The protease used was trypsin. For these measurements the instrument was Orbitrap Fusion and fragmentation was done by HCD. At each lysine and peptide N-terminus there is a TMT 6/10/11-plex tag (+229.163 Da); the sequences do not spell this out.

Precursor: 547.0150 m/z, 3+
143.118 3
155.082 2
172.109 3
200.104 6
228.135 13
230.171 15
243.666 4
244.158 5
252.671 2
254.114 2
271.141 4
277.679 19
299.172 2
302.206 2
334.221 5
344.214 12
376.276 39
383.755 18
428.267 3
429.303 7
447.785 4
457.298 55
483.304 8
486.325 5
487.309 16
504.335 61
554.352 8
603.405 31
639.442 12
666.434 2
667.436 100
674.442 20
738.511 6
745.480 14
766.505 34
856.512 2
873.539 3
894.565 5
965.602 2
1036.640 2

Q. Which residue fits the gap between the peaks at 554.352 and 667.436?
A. Taking the difference yields 113.084, in agreement with leucine or isoleucine (L/I), residue mass 113.084.

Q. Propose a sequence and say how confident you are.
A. NLPLVQAAVQK
ID confidence: 99%
Close rivals: none

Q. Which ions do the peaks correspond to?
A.
172.109,QA-CO internal
200.104,QA internal
228.135,VQ internal
230.171,whole tag
244.158,y_2-NH3²⁺
252.671,y_2²⁺
271.141,QAA internal
299.172,VQA internal
302.206,y_3²⁺
344.214,b_1
376.276,y_1
429.303,a_2
457.298,b_2
486.325,y_2-H2O
487.309,y_2-NH3
504.335,y_2
554.352,b_3
603.405,y_3
639.442,a_4
667.436,b_4
674.442,y_4
738.511,a_5
745.480,y_5
766.505,b_5
856.512,y_6-NH3
873.539,y_6
894.565,b_6
965.602,b_7
1036.640,b_8

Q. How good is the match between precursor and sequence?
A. That is an error of -0.2 ppm, since the calculated m/z is 547.0151.